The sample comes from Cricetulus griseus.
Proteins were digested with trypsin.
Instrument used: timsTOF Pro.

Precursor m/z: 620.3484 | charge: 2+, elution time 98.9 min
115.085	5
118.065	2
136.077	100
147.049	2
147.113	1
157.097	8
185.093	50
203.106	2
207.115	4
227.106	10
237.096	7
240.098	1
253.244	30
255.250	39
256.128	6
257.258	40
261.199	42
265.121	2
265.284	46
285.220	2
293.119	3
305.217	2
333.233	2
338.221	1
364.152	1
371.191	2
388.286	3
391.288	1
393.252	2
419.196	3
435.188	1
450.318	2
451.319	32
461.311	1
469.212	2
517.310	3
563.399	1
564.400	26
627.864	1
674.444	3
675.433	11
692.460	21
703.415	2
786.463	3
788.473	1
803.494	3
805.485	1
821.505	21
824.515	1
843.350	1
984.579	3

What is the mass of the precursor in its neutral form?
Neutral mass = 2 × (m/z − 1.00728) = 1238.682 Da.

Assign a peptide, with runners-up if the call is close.
[+42.0106]-AAAYEQLK[+304.2071] (99%)

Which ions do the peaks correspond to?
| m/z | ion |
|---|---|
| 136.077 | Imm-Y |
| 157.097 | a2 |
| 185.093 | b2 |
| 256.128 | b3 |
| 364.152 | internal AYE |
| 371.191 | internal EQL |
| 419.196 | b4 |
| 435.188 | internal AAYE |
| 451.319 | y1 |
| 564.400 | y2 |
| 675.433 | y3-17 |
| 692.460 | y3 |
| 803.494 | y4-18 |
| 821.505 | y4 |
| 984.579 | y5 |